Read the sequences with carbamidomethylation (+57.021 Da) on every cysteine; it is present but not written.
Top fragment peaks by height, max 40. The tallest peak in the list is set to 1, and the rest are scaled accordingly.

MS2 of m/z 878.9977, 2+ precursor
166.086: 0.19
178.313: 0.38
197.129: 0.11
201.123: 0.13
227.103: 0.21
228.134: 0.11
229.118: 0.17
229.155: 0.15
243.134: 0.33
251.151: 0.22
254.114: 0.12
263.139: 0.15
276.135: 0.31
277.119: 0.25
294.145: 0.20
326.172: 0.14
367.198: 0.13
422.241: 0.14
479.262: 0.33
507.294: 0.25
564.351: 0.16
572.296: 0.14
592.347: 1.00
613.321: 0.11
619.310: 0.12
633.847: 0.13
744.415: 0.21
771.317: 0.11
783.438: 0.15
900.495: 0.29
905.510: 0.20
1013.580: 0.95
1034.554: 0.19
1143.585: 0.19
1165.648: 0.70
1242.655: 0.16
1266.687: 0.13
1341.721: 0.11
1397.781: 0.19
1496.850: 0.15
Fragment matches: 744.42 (y7), 1165.65 (y11), 251.15 (b2 +HL), 479.26 (b4 +VE), 592.35 (b5 +I), 900.50 (b8 +PPN), 1013.58 (b9 +L), 507.29 (b9^2), 1397.78 (b13), 1496.85 (b14 +V), 243.13 (y2-H2O), 1266.69 (b12-H2O), 633.85 (b12-H2O^2), 564.35 (a5), 201.12 (SL internal), 228.13 (NL internal), 229.12 (VE internal), 422.24 (IPPN internal), 613.32 (PSSLVE internal)
Candidates, best first:
1. HLVEIPPNLPSSLVEL (confidence 0.90)
Precursor error: +2.1 ppm
Bonds covered: 7 of 15
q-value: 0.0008
Taxon: Homo sapiens

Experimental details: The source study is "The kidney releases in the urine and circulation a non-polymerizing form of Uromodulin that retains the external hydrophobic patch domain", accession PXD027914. The sample under study is from Homo sapiens. Sample conditions: method: Orbitrap Fusion Lumos, chymotrypsin digest, EThcD. The peptides result from digestion with chymotrypsin. Frag. method: HCD.